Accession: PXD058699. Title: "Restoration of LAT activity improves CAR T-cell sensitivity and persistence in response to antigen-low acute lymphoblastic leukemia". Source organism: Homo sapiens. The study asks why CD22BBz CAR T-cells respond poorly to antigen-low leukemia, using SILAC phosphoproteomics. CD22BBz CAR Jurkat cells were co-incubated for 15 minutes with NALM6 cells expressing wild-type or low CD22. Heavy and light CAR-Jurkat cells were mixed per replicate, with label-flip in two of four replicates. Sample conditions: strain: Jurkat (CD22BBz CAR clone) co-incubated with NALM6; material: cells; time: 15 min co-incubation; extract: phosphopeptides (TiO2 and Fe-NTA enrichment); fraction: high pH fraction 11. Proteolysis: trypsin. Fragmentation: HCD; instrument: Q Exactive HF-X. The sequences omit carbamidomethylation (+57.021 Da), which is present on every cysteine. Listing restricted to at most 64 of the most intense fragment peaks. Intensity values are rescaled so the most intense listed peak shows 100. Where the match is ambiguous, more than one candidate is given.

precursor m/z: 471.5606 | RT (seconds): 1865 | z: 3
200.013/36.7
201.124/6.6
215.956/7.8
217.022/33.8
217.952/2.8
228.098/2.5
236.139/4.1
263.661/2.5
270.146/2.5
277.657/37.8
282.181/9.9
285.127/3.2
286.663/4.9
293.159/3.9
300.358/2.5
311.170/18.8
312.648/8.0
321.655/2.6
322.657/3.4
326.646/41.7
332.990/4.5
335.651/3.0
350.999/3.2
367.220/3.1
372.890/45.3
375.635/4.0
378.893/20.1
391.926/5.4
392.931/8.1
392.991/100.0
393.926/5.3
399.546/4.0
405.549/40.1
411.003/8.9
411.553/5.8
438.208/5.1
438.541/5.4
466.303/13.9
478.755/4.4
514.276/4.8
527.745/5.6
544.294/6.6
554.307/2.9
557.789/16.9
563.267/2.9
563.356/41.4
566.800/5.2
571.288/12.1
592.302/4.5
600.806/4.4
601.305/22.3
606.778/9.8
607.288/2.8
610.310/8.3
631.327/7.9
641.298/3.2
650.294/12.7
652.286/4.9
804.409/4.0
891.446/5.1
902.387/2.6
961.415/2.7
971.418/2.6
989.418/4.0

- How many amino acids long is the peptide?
  12 residues in total.

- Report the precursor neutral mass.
  From (m/z − 1.00728) × 3 we get 1411.660 Da.

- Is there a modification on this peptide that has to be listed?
  Yes, it carries a heavy SILAC label on R7, phosphorylation on S8 and a SILAC label on K12.

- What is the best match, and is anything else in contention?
  LSSAGPR[Label:13C(6)]S[Phospho]PYCK[Label:2H(4)] [near certain]

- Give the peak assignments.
  b2 201.12; b3-H2O 270.15; y2-H2O 293.16; y2 311.17; y8-H3PO4++ 478.76; y9-H3PO4++ 514.28; y8++ 527.75; y10-H3PO4++ 557.79; y9++ 563.27; y4 571.29; y11-H3PO4++ 601.31; y10++ 606.78; y11-H2O++ 641.30; y11++ 650.29